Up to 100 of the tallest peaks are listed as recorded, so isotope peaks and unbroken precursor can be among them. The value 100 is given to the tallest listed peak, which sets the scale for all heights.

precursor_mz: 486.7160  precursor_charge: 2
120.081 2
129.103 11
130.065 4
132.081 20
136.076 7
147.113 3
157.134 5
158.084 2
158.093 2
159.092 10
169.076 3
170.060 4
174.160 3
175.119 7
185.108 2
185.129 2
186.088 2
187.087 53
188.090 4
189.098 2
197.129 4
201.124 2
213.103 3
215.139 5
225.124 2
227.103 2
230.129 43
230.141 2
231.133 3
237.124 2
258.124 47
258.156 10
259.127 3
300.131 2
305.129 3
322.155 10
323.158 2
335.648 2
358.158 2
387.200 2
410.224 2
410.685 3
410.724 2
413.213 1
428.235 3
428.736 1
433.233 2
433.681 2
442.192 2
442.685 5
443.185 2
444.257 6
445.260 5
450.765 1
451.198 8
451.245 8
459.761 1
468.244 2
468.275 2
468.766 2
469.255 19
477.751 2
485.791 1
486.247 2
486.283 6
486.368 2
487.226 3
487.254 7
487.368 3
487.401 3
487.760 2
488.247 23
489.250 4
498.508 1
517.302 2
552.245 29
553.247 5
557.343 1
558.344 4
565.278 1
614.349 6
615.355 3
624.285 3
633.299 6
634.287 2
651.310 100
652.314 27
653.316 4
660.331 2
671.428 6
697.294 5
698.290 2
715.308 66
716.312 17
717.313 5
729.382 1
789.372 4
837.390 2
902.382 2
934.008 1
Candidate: AWYTEM(ox)R
Match probability: 98%
Chemical formula: C43H61N11O13S | Matched intensity: 61% | Precursor neutral mass: 971.417 Da | Order not fixed by the main ion series: A1-W2
What each peak is:
136.076  immonium Y
158.093  y1-NH3
159.092  immonium W
175.119  y1
230.129  a2
231.133  a2 isotope
258.124  b2
258.156  y2-CH4SO
259.127  b2 isotope
305.129  y2-NH3
322.155  y2
323.158  y2 isotope
358.158  y5^2+
387.200  y3-CH4SO
442.192  y6-H2O^2+
442.685  y6-NH3^2+
443.185  y6-NH3^2+ isotope
451.198  y3
488.247  y4-CH4SO
489.250  y4-CH4SO isotope
552.245  y4
553.247  y4 isotope
651.310  y5-CH4SO
652.314  y5-CH4SO isotope
653.316  y5-CH4SO 2nd isotope
697.294  y5-H2O
715.308  y5
716.312  y5 isotope
717.313  y5 2nd isotope
837.390  y6-CH4SO

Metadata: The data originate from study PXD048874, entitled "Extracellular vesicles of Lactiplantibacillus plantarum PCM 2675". Proteins carried in extracellular vesicles of the probiotic Lactiplantibacillus plantarum PCM 2675 were identified by shotgun proteomics. Vesicles were isolated from cells grown on MRS agar, and two biological replicates were analysed; there is no comparison group in this dataset. Proteins were digested with trypsin. For these measurements the instrument was Q Exactive HF.